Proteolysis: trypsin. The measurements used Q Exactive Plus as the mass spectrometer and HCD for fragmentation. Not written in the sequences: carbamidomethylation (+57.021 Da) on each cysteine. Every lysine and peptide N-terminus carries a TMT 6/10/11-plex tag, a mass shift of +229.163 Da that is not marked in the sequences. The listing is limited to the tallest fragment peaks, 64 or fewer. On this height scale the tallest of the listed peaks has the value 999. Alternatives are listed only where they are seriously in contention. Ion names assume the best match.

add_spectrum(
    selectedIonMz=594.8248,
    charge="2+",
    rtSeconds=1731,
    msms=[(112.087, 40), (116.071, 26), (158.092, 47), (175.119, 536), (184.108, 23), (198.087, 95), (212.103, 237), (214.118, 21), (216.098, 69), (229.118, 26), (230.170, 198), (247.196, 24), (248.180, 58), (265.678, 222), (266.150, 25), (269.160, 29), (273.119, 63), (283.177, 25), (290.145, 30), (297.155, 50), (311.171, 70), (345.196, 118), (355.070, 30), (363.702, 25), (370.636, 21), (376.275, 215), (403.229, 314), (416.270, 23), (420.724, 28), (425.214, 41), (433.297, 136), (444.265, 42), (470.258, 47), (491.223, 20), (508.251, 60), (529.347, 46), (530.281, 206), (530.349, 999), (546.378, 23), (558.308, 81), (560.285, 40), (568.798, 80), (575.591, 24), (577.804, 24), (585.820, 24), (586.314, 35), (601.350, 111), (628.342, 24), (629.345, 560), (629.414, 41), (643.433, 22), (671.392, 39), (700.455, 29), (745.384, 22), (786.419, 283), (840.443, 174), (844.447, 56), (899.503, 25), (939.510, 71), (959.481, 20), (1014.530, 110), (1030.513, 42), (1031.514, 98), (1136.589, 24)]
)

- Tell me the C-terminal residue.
  Arginine, i.e. R.

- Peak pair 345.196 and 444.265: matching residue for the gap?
  With a residue mass of 99.068, valine (V) matches the gap of 99.069.

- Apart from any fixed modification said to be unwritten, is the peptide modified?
  No reportable modification.

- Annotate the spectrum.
  175.12: y(1)+ +R; 290.15: y(2)+ +D; 403.23: y(3)+ +L; 745.38: y(6)+ +NLD; 844.45: y(7)+ +V; 345.20: b(1)+ +D; 444.27: b(2)+ +V; 558.31: b(3)+ +N; 671.39: b(4)+ +L; 786.42: b(5)+ +D; 899.50: b(6)+ +L; 1014.53: b(7)+ +D; 158.09: y(1)-NH3+; 273.12: y(2)-NH3+; 416.27: a(2)+; 585.82: prec-H2O++; 586.31: prec-NH3++; 112.09: immonium R-NH3; 230.17: cleaved tag

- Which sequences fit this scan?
  DVNLDLDR
Chance of being right: 99%
Probable second peptide in the scan: DANVPNVNTVPGK (3+, m/z 595.01): 376.28: y(1)+; 433.30: y(2)+; 530.35: y(3)+; 629.35: b(4)+; 629.41: y(4)+; 840.44: b(6)+; 939.51: b(7)+